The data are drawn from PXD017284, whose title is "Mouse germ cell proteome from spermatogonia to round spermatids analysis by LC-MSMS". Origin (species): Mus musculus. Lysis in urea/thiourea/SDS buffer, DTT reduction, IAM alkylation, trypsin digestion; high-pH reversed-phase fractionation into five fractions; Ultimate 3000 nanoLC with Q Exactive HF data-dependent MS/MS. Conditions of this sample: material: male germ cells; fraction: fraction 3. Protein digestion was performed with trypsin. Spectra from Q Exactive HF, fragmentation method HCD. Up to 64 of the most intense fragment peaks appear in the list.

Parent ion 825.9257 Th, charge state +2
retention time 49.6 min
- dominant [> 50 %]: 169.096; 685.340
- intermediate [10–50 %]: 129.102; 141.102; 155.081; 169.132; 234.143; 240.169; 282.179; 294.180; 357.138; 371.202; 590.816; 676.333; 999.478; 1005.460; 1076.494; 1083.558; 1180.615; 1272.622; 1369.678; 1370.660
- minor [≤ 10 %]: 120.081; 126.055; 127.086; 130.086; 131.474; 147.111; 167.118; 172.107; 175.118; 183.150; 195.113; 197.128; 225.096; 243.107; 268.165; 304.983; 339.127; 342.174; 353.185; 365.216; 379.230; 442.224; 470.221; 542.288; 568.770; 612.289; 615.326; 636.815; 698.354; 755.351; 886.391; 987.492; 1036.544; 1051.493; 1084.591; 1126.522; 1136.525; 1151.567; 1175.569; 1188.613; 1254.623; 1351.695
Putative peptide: PAIPPVASSTDMLHSK
Estimated probability: 0.99
Molecular formula: C72H119N19O23S
Theoretical neutral mass: 1649.8447 Da
Precursor mass error: -4.7 ppm
Bonds covered: 10 of 15
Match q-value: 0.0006
Source protein: Cytoskeleton-associated protein 5 (Ckap5, A2AGT5)
Location: 1966-1981
Residues whose order the peaks leave open: P1-A2, S8-D11, M12-L13
Peak assignments: 129.102 = y1-18 | 130.086 = y1-17 | 141.102 = a2 | 147.111 = y1 | 167.118 = int. PP-28 | 169.096 = b2 | 169.132 = int. PV-28 | 195.113 = int. PP | 197.128 = int. PV | 225.096 = int. HS | 234.143 = y2 | 268.165 = int. PVA | 282.179 = b3 | 294.180 = int. PPV | 365.216 = int. PPVA | 371.202 = y3 | 379.230 = b4 | 615.326 = y5 | 636.815 = y12^2+ | 676.333 = y13-18^2+ | 685.340 = y13^2+ | 1005.460 = y9 | 1036.544 = b11 | 1076.494 = y10 | 1175.569 = y11 | 1254.623 = y12-18 | 1272.622 = y12 | 1369.678 = y13